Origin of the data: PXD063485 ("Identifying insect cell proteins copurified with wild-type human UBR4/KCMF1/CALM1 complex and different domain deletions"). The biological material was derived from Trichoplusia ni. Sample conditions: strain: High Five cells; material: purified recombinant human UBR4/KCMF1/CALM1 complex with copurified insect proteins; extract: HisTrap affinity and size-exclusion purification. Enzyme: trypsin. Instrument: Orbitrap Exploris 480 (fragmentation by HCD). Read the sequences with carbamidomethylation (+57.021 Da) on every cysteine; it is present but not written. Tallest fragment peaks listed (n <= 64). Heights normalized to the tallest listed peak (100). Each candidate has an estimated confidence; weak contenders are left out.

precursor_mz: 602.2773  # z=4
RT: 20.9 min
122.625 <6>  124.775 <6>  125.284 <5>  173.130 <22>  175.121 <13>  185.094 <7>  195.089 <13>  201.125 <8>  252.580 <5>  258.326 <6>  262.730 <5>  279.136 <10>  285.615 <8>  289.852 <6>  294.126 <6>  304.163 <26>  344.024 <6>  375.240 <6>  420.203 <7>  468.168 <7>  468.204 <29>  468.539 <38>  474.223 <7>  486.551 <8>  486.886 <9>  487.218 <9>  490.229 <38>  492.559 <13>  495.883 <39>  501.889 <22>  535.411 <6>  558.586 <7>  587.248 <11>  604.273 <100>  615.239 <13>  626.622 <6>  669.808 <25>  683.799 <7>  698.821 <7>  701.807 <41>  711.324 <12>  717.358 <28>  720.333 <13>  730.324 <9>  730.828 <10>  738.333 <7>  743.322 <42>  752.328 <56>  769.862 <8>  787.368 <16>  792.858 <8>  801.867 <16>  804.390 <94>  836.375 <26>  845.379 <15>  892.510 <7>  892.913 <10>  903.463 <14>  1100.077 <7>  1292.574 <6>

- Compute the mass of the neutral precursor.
  2405.080 Da, obtained as 4 × (m/z − 1.00728).

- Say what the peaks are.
  TV-CO internal = 173.130, y1+ = 175.121, b2+ = 195.089, TV internal = 201.125, b5++ = 279.136, y5-NH3++ = 294.126, y2+ = 304.163, b4+ = 420.203, b12+++ = 468.204, b12+++ 13C = 468.539, b8++ = 474.223, y4+ = 490.229, b13+++ = 501.889, y5-NH3+ = 587.248, y5+ = 604.273, b12++ = 701.807, y6+ = 717.358, b13-H2O++ = 743.322, b13++ = 752.328, y7-NH3+ = 787.368, b14-H2O++ = 792.858, b14++ = 801.867, y7+ = 804.390, b15-H2O++ = 836.375, b15++ = 845.379, b16-H2O++ = 892.913, y8+ = 903.463

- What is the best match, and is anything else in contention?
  {"HGPQHSM[Oxidation]RPENDTVSLNGEER": 0.99}

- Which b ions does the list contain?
  b2, b4, b5, b8, b12, b13, b14 and b15.

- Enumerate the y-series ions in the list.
  y1, y2, y4, y5, y6, y7 and y8.

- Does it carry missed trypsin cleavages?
  No missed sites.